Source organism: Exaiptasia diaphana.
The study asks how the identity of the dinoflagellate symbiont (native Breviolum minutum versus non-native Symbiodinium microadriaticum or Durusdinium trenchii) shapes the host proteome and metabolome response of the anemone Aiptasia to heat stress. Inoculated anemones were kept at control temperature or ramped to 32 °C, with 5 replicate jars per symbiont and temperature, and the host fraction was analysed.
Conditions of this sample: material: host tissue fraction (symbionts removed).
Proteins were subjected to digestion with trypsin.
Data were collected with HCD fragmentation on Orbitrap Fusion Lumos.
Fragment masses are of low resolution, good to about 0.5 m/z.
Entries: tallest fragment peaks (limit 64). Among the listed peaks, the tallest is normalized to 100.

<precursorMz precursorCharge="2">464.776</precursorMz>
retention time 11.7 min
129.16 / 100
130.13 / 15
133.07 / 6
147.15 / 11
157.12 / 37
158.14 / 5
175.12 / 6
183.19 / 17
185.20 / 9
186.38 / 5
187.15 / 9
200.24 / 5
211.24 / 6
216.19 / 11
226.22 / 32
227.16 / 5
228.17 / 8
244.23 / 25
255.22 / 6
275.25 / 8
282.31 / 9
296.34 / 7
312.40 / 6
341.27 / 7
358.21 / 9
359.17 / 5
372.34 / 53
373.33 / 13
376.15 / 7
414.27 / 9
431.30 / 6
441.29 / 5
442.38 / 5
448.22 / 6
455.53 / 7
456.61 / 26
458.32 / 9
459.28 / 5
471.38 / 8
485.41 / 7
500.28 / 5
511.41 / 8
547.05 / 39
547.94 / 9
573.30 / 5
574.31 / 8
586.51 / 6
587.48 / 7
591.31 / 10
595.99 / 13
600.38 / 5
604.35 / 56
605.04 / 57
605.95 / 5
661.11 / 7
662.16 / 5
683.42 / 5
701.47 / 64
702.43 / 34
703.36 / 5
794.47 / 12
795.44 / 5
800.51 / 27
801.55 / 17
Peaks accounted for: y(1) at 147.15, y(2) at 244.23, y(3) at 358.21, y(4) at 471.38, y(5) at 600.38, y(6) at 701.47, y(7) at 800.51, b(2) at 228.17, b(4) at 458.32, y(1)-H2O at 129.16, y(2)-H2O at 226.22, y(3)-NH3 at 341.27, y(6)-H2O at 683.42, b(2)-NH3 at 211.24, b(4)-NH3 at 441.29, a(2) at 200.24, y(6) isotope at 702.43, y(7) isotope at 801.55
Peptide candidates: {"KVTELNPK": "99%"}
Modifications: none
Molecular formula: C41H73N11O13
Matched intensity: 40%
Source protein: 14-3-3 domain-containing protein (A0A913XFA6)